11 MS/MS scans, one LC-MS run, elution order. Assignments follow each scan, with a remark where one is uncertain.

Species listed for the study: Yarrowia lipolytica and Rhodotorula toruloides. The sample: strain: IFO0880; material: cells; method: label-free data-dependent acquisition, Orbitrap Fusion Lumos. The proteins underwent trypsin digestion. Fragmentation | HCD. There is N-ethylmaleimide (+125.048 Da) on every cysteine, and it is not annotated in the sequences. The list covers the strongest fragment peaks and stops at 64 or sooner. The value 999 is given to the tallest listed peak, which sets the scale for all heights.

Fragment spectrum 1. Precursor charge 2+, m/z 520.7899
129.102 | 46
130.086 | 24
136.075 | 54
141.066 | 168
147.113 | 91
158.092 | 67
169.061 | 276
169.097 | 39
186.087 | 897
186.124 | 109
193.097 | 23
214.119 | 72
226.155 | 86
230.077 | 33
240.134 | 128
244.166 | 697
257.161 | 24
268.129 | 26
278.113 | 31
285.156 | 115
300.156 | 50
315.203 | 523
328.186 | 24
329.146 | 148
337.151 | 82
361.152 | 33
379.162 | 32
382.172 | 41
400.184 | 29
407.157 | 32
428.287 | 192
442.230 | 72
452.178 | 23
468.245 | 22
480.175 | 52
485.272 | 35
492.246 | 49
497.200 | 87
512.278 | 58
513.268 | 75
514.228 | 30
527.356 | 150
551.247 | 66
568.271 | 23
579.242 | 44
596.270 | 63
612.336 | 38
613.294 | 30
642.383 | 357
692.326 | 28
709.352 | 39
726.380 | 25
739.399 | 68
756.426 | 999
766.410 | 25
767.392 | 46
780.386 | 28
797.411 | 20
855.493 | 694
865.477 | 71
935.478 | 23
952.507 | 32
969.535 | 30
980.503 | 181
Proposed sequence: ANVNDVIAPK - 99%
Assignments:
y1-H2O 129.102
y1-NH3 130.086
y1 147.113
a2 158.092
b2-NH3 169.061
int. AP 169.097
b2 186.087
int. NV-CO 186.124
int. NV 214.119
y2-H2O 226.155
int. ND 230.077
y2 244.166
a3 257.161
b3-NH3 268.129
b3 285.156
y3 315.203
int. DVI 328.186
int. VND 329.146
b4-NH3 382.172
y4 428.287
int. NDVI 442.230
y9++ 485.272
b5-NH3 497.200
parent-NH3++ 512.278
b5 514.228
y5 527.356
b6-NH3 596.270
b6 613.294
y6 642.383
b7-NH3 709.352
b7 726.380
y7-NH3 739.399
y7 756.426
b8-NH3 780.386
b8 797.411
y8 855.493
y9-NH3 952.507
y9 969.535

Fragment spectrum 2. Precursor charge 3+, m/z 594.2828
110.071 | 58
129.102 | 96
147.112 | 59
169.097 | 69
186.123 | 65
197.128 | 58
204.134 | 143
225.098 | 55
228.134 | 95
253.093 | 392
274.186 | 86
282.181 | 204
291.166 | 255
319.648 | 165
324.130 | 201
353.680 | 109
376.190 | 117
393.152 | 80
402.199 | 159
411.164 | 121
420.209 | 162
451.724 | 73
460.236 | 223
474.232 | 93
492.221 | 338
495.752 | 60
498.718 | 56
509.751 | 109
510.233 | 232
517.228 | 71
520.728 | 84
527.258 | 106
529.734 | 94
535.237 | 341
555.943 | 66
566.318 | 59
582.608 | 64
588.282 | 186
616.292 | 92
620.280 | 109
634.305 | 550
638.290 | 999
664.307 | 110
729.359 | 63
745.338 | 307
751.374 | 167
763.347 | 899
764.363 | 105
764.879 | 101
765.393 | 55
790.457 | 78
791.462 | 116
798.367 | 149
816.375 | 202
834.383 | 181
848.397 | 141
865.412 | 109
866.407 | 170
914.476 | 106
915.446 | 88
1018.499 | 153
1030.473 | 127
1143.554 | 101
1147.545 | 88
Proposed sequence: DHASVQIN[Ammonia-loss]VAEVDESGK - 70%
Assignments:
immonium H 110.071
y1-H2O 129.102
y1 147.112
y2-H2O 186.123
y2 204.134
a2 225.098
int. VQ 228.134
b2 253.093
y3 291.166
b6++ 319.648
b3 324.130
b7++ 376.190
b4-H2O 393.152
y4-H2O 402.199
b4 411.164
y4 420.209
b9++ 474.232
b5-H2O 492.221
b10++ 509.751
b5 510.233
y5-H2O 517.228
y5 535.237
y16+++ 555.943
parent-H2O+++ 588.282
y6-H2O 616.292
b6-H2O 620.280
y6 634.305
b6 638.290
y14++ 729.359
y7-H2O 745.338
b7 751.374
y7 763.347
y15++ 764.879
y8-H2O 816.375
y8 834.383
b8 848.397
y9-H2O 915.446
b10 1018.499
y10 1030.473
y11 1143.554
b11 1147.545

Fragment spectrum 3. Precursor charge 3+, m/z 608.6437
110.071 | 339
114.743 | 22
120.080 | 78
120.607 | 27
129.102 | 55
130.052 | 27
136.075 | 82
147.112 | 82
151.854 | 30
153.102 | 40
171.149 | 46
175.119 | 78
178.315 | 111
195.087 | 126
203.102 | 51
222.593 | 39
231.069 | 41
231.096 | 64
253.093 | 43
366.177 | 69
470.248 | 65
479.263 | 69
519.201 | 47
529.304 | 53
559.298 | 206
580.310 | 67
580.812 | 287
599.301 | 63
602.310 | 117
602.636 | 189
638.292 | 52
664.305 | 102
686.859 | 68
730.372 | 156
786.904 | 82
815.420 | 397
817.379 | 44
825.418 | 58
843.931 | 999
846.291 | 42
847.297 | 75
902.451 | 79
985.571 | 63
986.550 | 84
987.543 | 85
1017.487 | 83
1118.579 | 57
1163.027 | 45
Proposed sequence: HGGLSPDLQSMEQIRR - 90%
Assignments:
immonium H 110.071
y1 175.119
b2 195.087
y9++ 580.812
parent-H2O+++ 602.636
b7 664.305
y11++ 686.859
y12++ 730.372
y13++ 786.904
y14++ 815.420
y15++ 843.931
y7-NH3 902.451

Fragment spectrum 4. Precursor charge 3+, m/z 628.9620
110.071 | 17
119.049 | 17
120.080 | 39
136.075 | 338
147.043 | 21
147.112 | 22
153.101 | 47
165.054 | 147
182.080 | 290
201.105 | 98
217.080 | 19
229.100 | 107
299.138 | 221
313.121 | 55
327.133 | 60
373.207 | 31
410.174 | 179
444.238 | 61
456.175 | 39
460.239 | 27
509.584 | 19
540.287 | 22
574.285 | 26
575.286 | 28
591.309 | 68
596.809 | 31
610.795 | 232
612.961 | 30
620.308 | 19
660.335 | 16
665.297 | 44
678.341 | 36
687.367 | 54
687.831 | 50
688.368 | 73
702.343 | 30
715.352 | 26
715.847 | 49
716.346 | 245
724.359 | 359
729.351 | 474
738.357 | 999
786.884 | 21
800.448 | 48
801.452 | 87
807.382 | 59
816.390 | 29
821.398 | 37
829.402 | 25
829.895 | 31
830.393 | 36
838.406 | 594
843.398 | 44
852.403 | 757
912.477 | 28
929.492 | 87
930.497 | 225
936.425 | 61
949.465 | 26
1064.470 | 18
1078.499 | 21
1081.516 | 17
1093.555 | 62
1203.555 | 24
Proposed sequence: RGMVFSEEQRPGTPMY - 99%
Assignments:
immonium F 120.080
immonium Y 136.075
y1 182.080
int. PM-CO 201.105
int. SE 217.080
int. PM 229.100
y2 313.121
y3 410.174
b4 444.238
b5-NH3 574.285
b5 591.309
b10++ 610.795
b6-H2O 660.335
y6 665.297
b6 678.341
b12++ 687.831
b13-H2O++ 729.351
b13++ 738.357
b14++ 786.884
b7 807.382
y7 821.398
b15-H2O++ 843.398
b15++ 852.403
b8 936.425
y8 949.465
y9 1078.499
b10-NH3 1203.555

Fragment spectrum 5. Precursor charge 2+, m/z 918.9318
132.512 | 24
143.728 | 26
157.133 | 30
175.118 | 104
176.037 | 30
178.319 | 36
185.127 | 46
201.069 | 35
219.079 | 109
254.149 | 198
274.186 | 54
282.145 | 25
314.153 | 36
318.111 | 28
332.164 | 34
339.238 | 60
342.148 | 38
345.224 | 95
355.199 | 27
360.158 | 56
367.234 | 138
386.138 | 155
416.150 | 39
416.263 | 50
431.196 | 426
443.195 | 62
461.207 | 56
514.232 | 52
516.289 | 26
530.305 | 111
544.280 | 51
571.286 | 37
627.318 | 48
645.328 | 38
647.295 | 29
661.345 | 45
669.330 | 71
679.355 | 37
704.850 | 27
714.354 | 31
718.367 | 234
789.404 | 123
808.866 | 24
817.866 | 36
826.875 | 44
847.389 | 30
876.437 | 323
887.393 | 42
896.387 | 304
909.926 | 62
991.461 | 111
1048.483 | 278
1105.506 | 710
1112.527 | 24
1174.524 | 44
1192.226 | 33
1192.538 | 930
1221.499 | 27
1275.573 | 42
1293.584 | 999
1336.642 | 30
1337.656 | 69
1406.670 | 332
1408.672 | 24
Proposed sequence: LACLTSGGDSAGM[Oxidation]NAAVR as its M+2 isotope - 55%
Assignments:
a2 157.133
y1 175.118
b2 185.127
y2 274.186
y3 345.224
y4 416.263
y5 530.305
b5 627.318
b6 714.354

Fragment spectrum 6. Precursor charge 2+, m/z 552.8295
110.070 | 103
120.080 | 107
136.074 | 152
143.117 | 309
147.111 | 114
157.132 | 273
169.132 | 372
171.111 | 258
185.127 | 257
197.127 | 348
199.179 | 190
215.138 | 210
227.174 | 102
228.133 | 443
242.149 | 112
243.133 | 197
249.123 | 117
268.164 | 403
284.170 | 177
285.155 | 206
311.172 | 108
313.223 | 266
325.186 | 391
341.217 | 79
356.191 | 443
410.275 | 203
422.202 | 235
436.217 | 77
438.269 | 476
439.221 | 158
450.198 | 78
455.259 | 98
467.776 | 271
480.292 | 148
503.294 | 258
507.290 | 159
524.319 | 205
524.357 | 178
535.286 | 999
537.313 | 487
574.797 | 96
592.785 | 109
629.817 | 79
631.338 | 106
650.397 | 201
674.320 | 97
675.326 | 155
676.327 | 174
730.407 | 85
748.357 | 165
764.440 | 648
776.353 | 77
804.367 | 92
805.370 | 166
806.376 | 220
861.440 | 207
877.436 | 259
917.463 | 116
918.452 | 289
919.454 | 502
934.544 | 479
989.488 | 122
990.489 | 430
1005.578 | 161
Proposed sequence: VAGINIGPVHK - 99%
Assignments:
immonium H 110.070
a2 143.117
y1 147.111
b2 171.111
b3 228.133
int. AGI 242.149
int. IGP 268.164
y2 284.170
int. GIN 285.155
a4 313.223
b4 341.217
int. AGIN 356.191
b5 455.259
y9++ 467.776
y4 480.292
y10++ 503.294
y5 537.313
y6 650.397
y7 764.440
y9 934.544
y10 1005.578

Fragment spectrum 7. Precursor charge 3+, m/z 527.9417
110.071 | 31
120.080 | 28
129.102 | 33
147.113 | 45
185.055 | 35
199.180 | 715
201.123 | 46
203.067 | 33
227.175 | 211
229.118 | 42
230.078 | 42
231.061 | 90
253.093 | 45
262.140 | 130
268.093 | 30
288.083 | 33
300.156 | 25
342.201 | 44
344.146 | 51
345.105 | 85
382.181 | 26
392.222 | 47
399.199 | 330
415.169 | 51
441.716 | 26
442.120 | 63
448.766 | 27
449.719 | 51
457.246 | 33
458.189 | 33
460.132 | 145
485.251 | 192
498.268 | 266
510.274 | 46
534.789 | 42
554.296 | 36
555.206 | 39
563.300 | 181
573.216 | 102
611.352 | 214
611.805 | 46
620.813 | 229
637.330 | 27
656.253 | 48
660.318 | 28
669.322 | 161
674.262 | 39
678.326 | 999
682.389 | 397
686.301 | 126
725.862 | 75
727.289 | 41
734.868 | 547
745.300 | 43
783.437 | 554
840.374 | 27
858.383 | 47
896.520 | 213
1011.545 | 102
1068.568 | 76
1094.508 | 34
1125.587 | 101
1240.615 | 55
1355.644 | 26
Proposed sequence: ILDDGGDLTALVHDK - 99%
Assignments:
immonium H 110.071
y1-H2O 129.102
y1 147.113
a2 199.180
int. LD-CO 201.123
int. DD-CO 203.067
b2 227.175
int. LD 229.118
int. DGG 230.078
int. DD 231.061
int. HD 253.093
y2 262.140
int. DDG 288.083
b3 342.201
int. LDD 344.146
int. DDGG 345.105
y7++ 392.222
y3 399.199
y8++ 448.766
y4 498.268
y10++ 534.789
y11-H2O++ 554.296
y11++ 563.300
y5 611.352
y12-H2O++ 611.805
y12++ 620.813
y13-H2O++ 669.322
y13++ 678.326
y6 682.389
b7 686.301
y14-H2O++ 725.862
y14++ 734.868
y7 783.437
y8 896.520
y9 1011.545
y10 1068.568
y11 1125.587
y12 1240.615
y13 1355.644

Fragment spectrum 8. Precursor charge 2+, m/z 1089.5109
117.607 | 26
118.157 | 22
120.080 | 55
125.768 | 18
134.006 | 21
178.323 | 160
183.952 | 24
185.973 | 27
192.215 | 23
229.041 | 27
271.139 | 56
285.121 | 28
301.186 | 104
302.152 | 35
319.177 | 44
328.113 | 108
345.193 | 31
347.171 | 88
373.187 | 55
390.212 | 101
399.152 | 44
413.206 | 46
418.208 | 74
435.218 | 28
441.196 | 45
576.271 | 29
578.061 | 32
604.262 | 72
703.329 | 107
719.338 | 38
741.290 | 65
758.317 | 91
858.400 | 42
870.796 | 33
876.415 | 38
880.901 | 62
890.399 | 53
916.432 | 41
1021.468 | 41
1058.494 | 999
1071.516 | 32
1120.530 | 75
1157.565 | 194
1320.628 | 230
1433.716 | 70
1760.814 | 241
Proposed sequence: AGAFAPN[Deamidated]DIYVPAGNTGMEPGK - 85%
Assignments:
immonium F 120.080
y3 301.186
a4 319.177
int. PN[Deamidated]D 328.113
b4 347.171
a5 390.212
int. APN[Deamidated]D 399.152
y4-NH3 413.206
b5 418.208
int. PN[Deamidated]DI 441.196
int. PN[Deamidated]DIY 604.262
int. PN[Deamidated]DIYV 703.329
y7 719.338
b9 858.400
y17++ 880.901
y9 890.399
y18++ 916.432
b10 1021.468
y11 1058.494
b11 1120.530
y12 1157.565
y13 1320.628
y14 1433.716
y17 1760.814

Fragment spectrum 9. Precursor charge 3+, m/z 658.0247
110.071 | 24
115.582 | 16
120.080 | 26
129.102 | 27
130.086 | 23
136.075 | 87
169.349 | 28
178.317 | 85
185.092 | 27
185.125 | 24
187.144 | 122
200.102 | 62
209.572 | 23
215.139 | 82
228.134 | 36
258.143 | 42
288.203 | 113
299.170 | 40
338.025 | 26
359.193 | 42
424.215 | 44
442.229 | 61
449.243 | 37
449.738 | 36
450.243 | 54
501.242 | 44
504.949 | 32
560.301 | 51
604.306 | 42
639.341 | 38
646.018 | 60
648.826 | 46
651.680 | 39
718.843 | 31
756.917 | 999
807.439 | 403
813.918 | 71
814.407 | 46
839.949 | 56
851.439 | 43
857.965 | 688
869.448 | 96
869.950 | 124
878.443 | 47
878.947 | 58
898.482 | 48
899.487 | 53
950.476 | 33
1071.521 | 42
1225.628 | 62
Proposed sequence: SGITTPLRFPGQLNSDLR - 90%
Assignments:
immonium F 120.080
int. IT-CO 187.144
int. IT 215.139
int. LN 228.134
b3 258.143
y2 288.203
int. GQL 299.170
b4 359.193
b5-H2O 442.229
y5 604.306
y13++ 756.917
y14++ 807.439
y15++ 857.965
b17++ 899.487

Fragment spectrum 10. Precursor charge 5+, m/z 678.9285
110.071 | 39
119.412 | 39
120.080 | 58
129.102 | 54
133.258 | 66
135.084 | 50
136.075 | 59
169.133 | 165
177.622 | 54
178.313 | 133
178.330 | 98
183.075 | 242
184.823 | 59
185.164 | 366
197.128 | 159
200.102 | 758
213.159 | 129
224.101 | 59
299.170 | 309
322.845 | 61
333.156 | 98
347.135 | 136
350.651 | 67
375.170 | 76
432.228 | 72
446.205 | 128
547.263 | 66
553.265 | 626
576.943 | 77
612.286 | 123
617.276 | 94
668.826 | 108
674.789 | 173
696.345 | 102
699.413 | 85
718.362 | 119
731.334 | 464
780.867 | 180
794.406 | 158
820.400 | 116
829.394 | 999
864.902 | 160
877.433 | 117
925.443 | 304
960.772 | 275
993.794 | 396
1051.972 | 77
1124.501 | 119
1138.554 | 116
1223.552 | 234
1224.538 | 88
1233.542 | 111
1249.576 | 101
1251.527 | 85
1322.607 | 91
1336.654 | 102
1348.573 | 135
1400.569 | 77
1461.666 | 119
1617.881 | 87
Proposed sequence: AQVIVMNHPGQIGN[Ammonia-loss]GYAPVLDCHTAHIACK - 65%
Assignments:
immonium H 110.071
y1-H2O 129.102
immonium Y 136.075
int. PV-CO 169.133
b2-NH3 183.075
int. VI-CO 185.164
int. PV 197.128
b2 200.102
int. VI 213.159
b3 299.170
y2 375.170
y3 446.205
y13+++ 553.265
y14+++ 576.943
y9++ 617.276
y10++ 674.789
y5 696.345
y11++ 731.334
y12++ 780.867
y13-H2O++ 820.400
y13++ 829.394
y14++ 864.902
y25+++ 960.772
y26+++ 993.794
y18++ 1051.972
y9 1233.542
y22++ 1249.576
y10 1348.573
y11 1461.666

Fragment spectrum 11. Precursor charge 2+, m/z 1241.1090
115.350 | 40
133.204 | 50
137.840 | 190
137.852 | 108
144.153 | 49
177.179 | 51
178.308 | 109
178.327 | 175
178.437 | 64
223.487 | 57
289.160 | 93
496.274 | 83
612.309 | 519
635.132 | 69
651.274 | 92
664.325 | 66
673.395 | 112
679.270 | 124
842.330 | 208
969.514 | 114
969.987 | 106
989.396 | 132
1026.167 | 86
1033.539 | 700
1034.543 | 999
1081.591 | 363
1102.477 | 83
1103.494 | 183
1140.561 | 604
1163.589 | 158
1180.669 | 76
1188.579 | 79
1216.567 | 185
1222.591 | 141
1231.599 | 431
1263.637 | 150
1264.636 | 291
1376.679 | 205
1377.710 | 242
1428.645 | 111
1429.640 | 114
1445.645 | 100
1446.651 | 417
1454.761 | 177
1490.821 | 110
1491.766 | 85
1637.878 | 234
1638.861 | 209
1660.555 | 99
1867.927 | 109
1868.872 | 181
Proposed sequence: AEPEDHYFLLTEPPLNPPENR as its M+3 isotope - 90%
Assignments:
y2 289.160
y5 612.309
a6 651.274
b6 679.270
b7 842.330
b8 989.396
y9 1033.539
y9 isotope 1034.543
b9 1102.477
y11 1263.637
y11 isotope 1264.636
b12 1445.645
b12 isotope 1446.651